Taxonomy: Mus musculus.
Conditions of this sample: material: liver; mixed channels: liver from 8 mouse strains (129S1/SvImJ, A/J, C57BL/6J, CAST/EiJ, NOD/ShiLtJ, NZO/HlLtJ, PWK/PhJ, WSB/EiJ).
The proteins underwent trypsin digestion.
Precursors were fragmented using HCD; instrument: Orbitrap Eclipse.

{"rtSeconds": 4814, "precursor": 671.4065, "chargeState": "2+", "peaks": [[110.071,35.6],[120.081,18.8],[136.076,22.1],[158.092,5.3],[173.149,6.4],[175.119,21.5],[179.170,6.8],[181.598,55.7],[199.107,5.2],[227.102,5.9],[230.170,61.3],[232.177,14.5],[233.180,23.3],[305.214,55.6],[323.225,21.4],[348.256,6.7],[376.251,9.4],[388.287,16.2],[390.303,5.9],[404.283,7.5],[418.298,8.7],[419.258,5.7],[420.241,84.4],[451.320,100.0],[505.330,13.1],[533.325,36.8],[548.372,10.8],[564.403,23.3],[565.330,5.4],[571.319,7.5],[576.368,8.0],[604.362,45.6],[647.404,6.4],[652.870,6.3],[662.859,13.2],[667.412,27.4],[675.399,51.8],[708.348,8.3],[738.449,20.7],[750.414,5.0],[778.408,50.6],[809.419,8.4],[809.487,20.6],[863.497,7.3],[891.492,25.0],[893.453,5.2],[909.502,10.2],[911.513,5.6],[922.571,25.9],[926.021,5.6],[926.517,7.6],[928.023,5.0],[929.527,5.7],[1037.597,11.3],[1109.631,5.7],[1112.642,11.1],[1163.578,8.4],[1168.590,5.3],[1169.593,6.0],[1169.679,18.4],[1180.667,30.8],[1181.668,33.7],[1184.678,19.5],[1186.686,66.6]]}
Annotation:
451.320: y1
564.403: y2
667.412: y3
738.449: y4
809.487: y5
922.571: y6
420.241: b1
533.325: b2
604.362: b3
675.399: b4
778.408: b5
891.492: b6
505.330: a2
576.368: a3
647.404: a4
750.414: a5
863.497: a6
305.214: intact tag
Ranking:
* [TMTpro]-DLAACIK[TMTpro]: 99%
Modified residues: a TMTpro tag on the N-terminus and a TMTpro tag on K7; Chemical formula: C47[13C]14H106N10[15N]4O16S; Theoretical neutral mass: 1340.7983 Da; Precursor mass error: +0.1 ppm; Matched intensity: 47%; Cleavages seen: 6 of 6; Precursor neutral mass: 1340.798 Da; Residues the ladder does not order: none